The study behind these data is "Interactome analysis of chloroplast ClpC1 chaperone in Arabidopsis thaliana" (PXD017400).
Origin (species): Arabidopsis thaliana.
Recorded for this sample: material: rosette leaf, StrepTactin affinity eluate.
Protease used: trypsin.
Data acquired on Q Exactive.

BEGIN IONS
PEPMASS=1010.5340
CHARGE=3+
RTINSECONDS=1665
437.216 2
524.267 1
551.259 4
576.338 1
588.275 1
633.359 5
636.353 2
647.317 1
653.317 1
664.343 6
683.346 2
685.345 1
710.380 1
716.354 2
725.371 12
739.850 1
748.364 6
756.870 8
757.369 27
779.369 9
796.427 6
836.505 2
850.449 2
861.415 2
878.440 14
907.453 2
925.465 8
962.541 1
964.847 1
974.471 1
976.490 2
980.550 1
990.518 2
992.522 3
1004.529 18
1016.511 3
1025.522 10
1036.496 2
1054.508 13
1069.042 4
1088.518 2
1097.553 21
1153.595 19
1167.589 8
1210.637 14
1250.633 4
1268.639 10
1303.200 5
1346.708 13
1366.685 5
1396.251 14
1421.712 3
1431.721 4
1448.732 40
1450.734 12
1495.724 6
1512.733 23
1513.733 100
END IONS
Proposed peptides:
* HTVSK[Carbamidomethyl]LIGSPPGYVGYTEGGQLTEAVRR (0.40)
Neutral mass: 3028.580 Da
Peaks accounted for:
b7	836.505
b9-18	962.541
y27^3	964.847
b9	980.550
p-18^3	1004.529
y19-18^2	1016.511
y19^2	1025.522
y20^2	1069.042
y21^2	1097.553
y23^2	1210.637
y24^2	1303.200
y25^2	1346.708
y26^2	1396.251